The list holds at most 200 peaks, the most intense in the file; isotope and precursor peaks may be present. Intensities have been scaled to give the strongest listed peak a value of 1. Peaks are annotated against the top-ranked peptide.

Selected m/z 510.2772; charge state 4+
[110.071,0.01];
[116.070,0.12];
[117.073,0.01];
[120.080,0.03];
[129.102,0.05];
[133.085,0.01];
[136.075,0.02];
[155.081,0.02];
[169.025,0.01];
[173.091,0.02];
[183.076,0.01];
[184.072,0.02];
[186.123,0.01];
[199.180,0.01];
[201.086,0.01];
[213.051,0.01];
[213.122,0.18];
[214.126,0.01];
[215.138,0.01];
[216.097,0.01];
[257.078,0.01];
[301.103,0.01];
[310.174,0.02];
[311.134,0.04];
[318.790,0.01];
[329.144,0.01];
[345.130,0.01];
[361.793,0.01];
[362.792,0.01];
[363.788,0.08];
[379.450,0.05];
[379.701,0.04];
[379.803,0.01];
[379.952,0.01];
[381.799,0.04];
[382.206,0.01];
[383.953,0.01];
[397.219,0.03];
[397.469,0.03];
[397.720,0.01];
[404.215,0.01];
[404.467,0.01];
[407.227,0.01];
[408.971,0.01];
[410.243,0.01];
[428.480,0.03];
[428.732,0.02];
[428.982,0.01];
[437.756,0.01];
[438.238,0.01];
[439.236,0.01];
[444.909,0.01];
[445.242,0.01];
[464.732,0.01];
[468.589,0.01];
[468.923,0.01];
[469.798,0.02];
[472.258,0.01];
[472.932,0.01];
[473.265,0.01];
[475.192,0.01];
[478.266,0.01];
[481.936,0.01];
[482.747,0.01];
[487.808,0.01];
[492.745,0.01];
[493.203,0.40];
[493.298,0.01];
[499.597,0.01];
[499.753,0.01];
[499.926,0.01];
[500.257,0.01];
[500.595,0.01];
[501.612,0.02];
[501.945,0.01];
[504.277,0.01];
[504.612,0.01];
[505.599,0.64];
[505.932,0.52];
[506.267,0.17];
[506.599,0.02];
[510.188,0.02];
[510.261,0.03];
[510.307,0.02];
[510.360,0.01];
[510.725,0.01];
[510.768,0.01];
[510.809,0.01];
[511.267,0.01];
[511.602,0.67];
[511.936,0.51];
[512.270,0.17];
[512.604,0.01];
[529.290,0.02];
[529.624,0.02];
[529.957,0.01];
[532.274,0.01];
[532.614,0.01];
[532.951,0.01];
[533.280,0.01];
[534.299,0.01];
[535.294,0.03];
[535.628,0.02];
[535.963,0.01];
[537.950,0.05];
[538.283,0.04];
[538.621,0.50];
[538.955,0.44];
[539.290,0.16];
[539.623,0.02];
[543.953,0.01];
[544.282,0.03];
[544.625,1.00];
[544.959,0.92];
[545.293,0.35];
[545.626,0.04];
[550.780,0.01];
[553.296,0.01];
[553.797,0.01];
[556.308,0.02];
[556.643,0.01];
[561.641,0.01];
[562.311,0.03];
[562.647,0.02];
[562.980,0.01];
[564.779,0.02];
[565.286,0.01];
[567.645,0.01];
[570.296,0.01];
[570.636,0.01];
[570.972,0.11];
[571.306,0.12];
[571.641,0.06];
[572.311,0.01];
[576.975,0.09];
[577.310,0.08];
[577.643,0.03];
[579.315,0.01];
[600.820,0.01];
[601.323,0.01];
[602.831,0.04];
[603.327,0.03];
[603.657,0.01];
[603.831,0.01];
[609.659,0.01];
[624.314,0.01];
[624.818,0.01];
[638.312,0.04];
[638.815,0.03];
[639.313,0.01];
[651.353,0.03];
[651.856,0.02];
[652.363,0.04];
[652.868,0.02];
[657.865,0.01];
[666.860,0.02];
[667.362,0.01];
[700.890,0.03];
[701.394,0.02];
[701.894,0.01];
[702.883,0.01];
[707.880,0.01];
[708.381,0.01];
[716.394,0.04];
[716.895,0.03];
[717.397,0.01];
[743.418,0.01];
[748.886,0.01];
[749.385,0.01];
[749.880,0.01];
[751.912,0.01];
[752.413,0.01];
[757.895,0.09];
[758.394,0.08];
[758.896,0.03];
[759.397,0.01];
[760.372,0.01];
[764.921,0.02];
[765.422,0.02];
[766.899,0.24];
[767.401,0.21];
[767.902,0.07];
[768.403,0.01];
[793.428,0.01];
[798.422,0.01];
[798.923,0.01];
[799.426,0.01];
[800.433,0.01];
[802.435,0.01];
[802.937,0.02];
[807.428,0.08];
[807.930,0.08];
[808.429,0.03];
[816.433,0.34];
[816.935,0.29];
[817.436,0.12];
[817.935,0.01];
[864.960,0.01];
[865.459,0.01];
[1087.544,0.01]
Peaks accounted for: 116.07 (y1) | 117.07 (y1 13C) | 136.08 (imm(Y)) | 173.09 (a2) | 183.08 (b2-H2O) | 201.09 (b2) | 213.12 (y2) | 214.13 (y2 13C) | 310.17 (y3) | 311.13 (b3-H2O) | 329.14 (b3) | 407.23 (y4) | 544.63 (b13+++) | 544.96 (b13+++ 13C) | 545.29 (b13+++ 13C2) | 545.63 (b13+++ 13C3) | 556.31 (b5) | 576.98 (b14+++) | 577.31 (b14+++ 13C) | 577.64 (b14+++ 13C2) | 652.36 (b6-NH3) | 757.90 (b12-H2O++) | 758.39 (b12-H2O++ 13C) | 758.90 (b12-H2O++ 13C2) | 759.40 (b12-H2O++ 13C3) | 766.90 (b12++) | 767.40 (b12++ 13C) | 767.90 (b12++ 13C2) | 768.40 (b12++ 13C3) | 807.43 (b13-H2O++) | 807.93 (b13-H2O++ 13C) | 808.43 (b13-H2O++ 13C2) | 816.43 (b13++) | 816.94 (b13++ 13C) | 817.44 (b13++ 13C2) | 817.94 (b13++ 13C3) | 864.96 (b14++) | 865.46 (b14++ 13C)
First choice: EAQVKIWRRSYDVPPPP
Posterior probability: 90%
Theoretical neutral mass: 2037.0796 Da | Precursor error: +0.0 ppm | Intensity explained: 41% | Bonds covered: 8 of 16 | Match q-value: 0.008

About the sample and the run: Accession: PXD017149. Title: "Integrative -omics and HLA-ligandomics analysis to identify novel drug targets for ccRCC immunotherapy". The sample material stems from Homo sapiens. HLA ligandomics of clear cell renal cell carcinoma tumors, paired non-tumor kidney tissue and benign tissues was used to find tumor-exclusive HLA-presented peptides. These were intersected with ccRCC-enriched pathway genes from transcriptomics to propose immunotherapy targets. HLA class I (W6/32) and class II (Tü39, L243) peptide complexes immunoaffinity purified from tissue; peptides analysed by reversed-phase nanoLC-MS/MS on LTQ Orbitrap, five technical replicates per sample; Proteome Discoverer search, unspecific cleavage, 5% FDR. Digestion protocol: none (no protease). How were the spectra acquired? On LTQ Orbitrap, using HCD.